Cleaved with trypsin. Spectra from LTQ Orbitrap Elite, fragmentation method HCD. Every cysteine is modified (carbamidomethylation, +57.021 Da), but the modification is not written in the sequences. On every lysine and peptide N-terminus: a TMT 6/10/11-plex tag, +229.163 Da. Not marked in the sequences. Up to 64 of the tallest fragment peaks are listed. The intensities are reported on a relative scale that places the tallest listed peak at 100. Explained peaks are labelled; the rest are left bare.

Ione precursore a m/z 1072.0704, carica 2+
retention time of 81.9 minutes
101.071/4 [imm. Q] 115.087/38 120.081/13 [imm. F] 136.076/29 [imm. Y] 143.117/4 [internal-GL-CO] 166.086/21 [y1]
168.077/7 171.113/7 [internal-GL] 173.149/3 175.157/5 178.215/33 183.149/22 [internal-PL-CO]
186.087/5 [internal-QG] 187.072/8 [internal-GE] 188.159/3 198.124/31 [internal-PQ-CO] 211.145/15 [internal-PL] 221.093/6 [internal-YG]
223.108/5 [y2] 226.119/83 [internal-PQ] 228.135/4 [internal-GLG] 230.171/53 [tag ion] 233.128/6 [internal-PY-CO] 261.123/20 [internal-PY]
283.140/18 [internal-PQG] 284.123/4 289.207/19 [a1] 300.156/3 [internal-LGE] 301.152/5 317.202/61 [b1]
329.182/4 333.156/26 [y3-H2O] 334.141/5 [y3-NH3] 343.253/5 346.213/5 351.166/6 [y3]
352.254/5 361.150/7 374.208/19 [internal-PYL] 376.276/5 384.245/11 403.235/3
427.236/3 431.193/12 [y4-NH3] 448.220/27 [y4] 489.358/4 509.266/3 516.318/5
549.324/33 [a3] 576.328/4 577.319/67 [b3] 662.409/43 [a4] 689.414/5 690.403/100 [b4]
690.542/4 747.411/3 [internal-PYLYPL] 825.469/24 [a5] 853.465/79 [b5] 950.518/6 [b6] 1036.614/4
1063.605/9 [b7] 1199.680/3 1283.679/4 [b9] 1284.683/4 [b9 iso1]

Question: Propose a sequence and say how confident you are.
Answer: SPYLYPLYGLGELPQGF
Probability: 99%
Alternatives: -